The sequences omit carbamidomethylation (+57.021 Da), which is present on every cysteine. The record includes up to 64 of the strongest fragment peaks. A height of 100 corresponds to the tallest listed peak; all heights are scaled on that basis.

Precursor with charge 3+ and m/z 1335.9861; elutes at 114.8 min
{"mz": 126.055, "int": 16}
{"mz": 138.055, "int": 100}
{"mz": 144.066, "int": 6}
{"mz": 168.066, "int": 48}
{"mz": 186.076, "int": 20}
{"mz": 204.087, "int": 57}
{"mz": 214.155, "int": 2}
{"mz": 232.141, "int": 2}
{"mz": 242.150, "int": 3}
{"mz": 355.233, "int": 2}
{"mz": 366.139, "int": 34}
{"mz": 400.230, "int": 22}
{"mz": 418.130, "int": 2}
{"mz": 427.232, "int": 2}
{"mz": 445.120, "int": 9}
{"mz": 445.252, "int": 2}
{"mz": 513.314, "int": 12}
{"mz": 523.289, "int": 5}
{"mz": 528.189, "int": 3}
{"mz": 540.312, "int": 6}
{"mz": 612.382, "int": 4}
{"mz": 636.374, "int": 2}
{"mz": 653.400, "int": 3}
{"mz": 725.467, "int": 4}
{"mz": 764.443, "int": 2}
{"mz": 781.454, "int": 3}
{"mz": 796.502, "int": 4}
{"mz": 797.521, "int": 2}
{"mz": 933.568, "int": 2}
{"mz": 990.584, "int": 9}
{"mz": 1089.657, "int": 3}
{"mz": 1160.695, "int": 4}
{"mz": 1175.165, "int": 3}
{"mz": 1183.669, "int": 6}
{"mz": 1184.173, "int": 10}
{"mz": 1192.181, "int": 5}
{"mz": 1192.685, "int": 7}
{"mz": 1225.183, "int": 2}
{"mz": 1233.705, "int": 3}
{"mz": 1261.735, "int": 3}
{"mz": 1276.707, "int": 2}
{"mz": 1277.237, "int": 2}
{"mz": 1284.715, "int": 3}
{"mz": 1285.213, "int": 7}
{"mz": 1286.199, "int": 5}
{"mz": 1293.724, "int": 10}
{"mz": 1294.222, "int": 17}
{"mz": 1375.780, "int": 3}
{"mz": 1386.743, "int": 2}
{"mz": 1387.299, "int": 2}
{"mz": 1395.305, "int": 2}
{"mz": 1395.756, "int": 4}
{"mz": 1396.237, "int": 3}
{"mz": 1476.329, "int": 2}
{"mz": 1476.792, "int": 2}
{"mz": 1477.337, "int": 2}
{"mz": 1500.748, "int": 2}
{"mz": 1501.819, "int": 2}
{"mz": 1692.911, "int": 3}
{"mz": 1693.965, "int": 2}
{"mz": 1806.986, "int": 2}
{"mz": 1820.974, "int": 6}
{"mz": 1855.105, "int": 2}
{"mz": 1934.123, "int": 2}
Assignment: QLINALQIN[Glycan:HexNAc4Hex5]NTAVGHALVLPAGR (confidence 90%)
Calculated monoisotopic mass: 4004.9312 Da | Error: +1.3 ppm | Protein: Collagen alpha-3(VI) chain (COL6A3, P12111) | Protein's organism: Homo sapiens | Measured neutral mass: 4004.936 Da
Peak assignments:
y2+	232.141
y4+	400.230
y5+	513.314
y6+	612.382
y7+	725.467
y8+	796.502
y9+	933.568
y10+	990.584
y11+	1089.657
y12+	1160.695
y13+	1261.735
y14+	1375.780
b2+	242.150
b3+	355.233
b5+	540.312
b6+	653.400
b7+	781.454
b5-NH3+	523.289
b6-NH3+	636.374
b12-H2O+	1276.707
a2+	214.155
HexNAc fragment	138.055
HexNAc fragment	144.066
HexNAc-2H2O	168.066
HexNAc-H2O	186.076
HexNAc	204.087
HexHexNAc	366.139
Hex2HexNAc	528.189
Y0++	1192.181
Y1++	1293.724
int. NALQ	427.232
Y0++ isotope	1192.685
Y1++ isotope	1294.222

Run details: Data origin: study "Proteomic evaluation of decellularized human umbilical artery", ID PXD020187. Source species: Homo sapiens. Recorded for this sample: material: umbilical artery; treatment: native (not decellularized). Protein cleavage by trypsin. Acquired on LTQ with HCD.